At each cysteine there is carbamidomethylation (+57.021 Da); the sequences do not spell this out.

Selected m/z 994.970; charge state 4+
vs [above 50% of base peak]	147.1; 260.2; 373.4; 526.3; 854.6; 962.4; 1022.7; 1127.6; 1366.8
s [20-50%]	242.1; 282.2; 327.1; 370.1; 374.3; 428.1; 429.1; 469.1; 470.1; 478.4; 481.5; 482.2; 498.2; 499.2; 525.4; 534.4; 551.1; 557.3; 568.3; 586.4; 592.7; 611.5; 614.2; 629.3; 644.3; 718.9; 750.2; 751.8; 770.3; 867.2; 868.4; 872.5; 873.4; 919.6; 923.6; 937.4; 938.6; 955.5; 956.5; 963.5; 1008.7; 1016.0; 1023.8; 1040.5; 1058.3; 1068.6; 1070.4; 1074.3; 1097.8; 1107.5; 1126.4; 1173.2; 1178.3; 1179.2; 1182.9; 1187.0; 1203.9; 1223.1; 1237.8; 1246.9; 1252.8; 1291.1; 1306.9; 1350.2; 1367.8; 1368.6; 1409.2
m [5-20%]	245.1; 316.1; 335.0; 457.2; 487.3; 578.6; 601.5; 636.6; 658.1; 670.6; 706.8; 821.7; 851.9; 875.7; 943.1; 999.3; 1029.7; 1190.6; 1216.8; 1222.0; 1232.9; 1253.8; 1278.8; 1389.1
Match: RQNVLQDTLLANPPSAQSLADEEDDEDS[Phospho]DEDIILK
Match probability: 0.70
Also possible: RQNVLQDTLLANPPSAQS[Phospho]LADEEDDEDSDEDIILK 0.15; RQNVLQDTLLANPPS[Phospho]AQSLADEEDDEDSDEDIILK 0.10
Protein: DNA polymerase alpha catalytic subunit A (POL1, P13382) | Residues: 247-281 | Organism: Saccharomyces cerevisiae | Measured neutral mass: 3975.851 Da
Fragment annotation (first sequence): 147.1 y1+, 242.1 y2-H2O+, 260.2 y2+, 373.4 y3+, 428.1 b7++, 478.4 b8++, 498.2 b4+, 601.5 y5+, 611.5 b5+, 854.6 b7+, 955.5 b8+, 1022.7 y17++, 1068.6 b9+, 1127.6 y9+, 1252.8 b11+, 1253.8 b11+ M+1, 1366.8 b12+, 1367.8 b12+ M+1

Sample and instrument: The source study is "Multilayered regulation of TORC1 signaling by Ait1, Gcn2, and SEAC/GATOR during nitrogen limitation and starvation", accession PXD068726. Sample source (organism): Saccharomyces cerevisiae. Protein digestion was performed with trypsin. Data were collected on Orbitrap Fusion Lumos. Fragment tolerance: 0.5 m/z.